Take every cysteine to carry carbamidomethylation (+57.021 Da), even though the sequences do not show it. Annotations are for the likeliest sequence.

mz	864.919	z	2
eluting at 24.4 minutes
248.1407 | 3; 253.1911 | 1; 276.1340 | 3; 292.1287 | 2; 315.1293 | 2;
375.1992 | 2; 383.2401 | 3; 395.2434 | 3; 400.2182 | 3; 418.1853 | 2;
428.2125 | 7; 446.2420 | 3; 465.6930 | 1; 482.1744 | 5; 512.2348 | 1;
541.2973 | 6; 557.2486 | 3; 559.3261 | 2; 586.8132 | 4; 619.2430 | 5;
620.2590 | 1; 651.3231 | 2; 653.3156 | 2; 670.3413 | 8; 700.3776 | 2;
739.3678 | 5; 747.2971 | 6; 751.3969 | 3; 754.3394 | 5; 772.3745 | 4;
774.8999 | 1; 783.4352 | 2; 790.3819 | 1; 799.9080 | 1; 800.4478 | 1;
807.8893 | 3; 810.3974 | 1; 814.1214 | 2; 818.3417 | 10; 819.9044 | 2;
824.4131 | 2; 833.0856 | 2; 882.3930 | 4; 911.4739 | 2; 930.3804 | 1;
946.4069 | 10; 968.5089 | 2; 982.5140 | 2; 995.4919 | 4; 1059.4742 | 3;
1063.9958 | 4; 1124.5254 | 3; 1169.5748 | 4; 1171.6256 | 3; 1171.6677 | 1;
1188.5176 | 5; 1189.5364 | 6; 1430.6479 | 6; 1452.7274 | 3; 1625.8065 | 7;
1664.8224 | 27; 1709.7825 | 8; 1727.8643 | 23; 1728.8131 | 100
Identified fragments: 400.2182 (a(4)), 418.1853 (y(3)-CH4SO), 428.2125 (b(4)), 541.2973 (b(5)), 619.2430 (y(4)), 653.3156 (b(6)-NH3), 670.3413 (b(6)), 747.2971 (y(5)), 754.3394 (y(6)-CH4SO), 772.3745 (y(12)(2+)), 783.4352 (b(7)), 807.8893 (y(13)(2+)), 818.3417 (y(6)), 882.3930 (y(7)-CH4SO), 911.4739 (b(8)), 946.4069 (y(7)), 982.5140 (b(9)), 1059.4742 (y(8)), 1124.5254 (y(9)-CH4SO), 1188.5176 (y(9)), 1430.6479 (y(11)), 1728.8131 (prec)
Assignment: NALEIELQAQHCM(+15.99)R, 0.99
Mods: oxidation on M13
Chemical formula: C70H117N23O24S2
Calculated monoisotopic mass: 1727.8083 Da
Matched intensity: 55%
Backbone bonds with an ion: 10 of 13
Measured neutral mass: 1727.823 Da
Residues the ladder does not order: H11-R14

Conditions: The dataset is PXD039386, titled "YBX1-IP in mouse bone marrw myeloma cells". Taxonomy: Mus musculus. Proteins interacting with YBX1 were immunoprecipitated from total lysate of mouse bone marrow myeloma cells using a YBX1 antibody and identified by mass spectrometry. Sample details: material: bone marrow myeloma cells; treatment: immunoprecipitation with anti-YBX1 antibody; extract: YBX1 immunoprecipitate, in-gel trypsin digest. The peptides come from proteins digested with trypsin. Fragmentation: CID; instrument: Q Exactive HF.